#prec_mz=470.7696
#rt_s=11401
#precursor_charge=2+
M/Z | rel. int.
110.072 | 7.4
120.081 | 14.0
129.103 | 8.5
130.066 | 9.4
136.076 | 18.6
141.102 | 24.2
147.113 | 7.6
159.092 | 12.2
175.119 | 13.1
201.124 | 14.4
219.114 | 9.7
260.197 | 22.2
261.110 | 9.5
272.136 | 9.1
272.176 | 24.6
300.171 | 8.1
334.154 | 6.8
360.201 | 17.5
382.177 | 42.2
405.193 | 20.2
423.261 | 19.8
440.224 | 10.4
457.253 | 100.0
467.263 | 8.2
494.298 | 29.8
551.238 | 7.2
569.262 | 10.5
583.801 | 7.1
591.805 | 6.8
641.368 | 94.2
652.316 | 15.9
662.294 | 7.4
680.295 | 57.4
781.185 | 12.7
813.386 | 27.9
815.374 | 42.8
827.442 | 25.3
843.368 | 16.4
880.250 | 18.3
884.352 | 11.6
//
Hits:
- LWFAYLK [0.99]
PTMs: none
Mass error: +3.0 ppm
Matched intensity: 42%
Bonds covered: 6 of 6
Protein: XPA binding protein 2 family protein (BN1205_106640, B6KR44)
Protein positions: 93-99
Taxon: Toxoplasma gondii
Observed mass: 939.525 Da
Order not fixed by the main ion series: none
Ions assigned:
imm F 120.081
y(1)-H2O 129.103
imm Y 136.076
y(1) 147.113
imm W 159.092
y(2) 260.197
a(2) 272.176
b(2) 300.171
int(FAY) 382.177
int(WFA) 405.193
y(3) 423.261
y(4) 494.298
y(5) 641.368
y(6) 827.442

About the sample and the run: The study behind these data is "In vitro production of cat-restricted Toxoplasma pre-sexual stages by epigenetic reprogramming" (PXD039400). Organisms in this study: Homo sapiens and Toxoplasma gondii RH. Recorded for this sample: strain: RH AP2XII-1 mAID / AP2XI-2 mAID; material: infected human foreskin fibroblast cells; genotype: AP2XII-1 and AP2XI-2 conditional double knockdown (auxin-inducible degron); treatment: indole-3-acetic acid (AP2 depletion); time: 48 h; medium: DMEM with 10% fetal bovine serum. Protease: trypsin. Spectra were acquired on Q Exactive HF.